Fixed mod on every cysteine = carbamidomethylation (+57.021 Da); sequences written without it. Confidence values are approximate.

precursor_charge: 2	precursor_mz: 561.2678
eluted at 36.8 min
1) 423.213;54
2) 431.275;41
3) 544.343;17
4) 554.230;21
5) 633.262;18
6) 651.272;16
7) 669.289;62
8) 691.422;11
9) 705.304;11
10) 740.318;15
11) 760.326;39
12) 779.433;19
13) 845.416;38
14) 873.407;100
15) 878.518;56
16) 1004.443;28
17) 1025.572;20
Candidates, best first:
1) APAAAAPEGLMV + an aluminium ion in place of three protons (+23.958 Da) (site open), probability 0.40
2) other, probability 0.60
Observed mass: 1120.521 Da
Labelled peaks: y6 = 669.29; y7 = 740.32; b9 = 760.33; b10 = 873.41; b11 = 1004.44; y5-H2O = 554.23; y6-H2O = 651.27; a10 = 845.42

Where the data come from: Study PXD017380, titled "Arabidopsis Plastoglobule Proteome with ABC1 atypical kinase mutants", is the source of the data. The sample was prepared from Arabidopsis thaliana. Conditions of this sample: strain: Col-0; time: 2.5 weeks growth; medium: soil, 16 hour photoperiod. Proteolysis: trypsin. Data acquired on Q Exactive.